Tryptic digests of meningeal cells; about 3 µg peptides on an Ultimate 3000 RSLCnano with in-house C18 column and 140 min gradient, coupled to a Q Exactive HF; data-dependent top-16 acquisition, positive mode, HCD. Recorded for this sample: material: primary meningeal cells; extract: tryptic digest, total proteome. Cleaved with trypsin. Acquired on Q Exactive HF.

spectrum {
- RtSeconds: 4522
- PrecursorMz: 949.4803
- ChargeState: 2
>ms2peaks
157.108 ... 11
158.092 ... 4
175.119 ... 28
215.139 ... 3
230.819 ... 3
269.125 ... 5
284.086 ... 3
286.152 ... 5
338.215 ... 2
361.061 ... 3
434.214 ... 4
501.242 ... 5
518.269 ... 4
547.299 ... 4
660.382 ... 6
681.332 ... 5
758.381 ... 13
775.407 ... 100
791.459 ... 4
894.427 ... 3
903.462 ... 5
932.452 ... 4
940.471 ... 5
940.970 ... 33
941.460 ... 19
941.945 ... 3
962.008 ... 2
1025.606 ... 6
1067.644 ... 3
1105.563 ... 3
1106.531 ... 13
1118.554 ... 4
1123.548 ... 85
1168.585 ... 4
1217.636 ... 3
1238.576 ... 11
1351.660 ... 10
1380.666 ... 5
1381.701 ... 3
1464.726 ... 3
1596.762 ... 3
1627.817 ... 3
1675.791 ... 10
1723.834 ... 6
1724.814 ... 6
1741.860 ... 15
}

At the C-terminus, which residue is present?
Arginine, R.

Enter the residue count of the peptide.
Length: 16 residues.

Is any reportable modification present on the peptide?
No modifications to list.

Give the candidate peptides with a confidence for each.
{"RNYILDQTNVYGSAQR": "secure, 99%"}

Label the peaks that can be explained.
157.108 = y1-H2O; 158.092 = y1-NH3; 175.119 = y1; 286.152 = y2-NH3; 434.214 = b3; 501.242 = y5-NH3; 518.269 = y5; 547.299 = b4; 660.382 = b5; 681.332 = y6; 758.381 = b6-NH3; 775.407 = b6; 903.462 = b7; 940.471 = parent-H2O^2+; 940.970 = parent-NH3^2+; 1106.531 = y10-NH3; 1118.554 = b9; 1123.548 = y10; 1217.636 = b10; 1238.576 = y11; 1351.660 = y12; 1464.726 = y13; 1627.817 = y14; 1723.834 = b15; 1724.814 = y15-NH3; 1741.860 = y15

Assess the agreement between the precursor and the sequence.
Calculation gives m/z 949.4794, hence an error of +1.0 ppm.

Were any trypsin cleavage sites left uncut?
Cleavage did not occur after R1; the total is 1.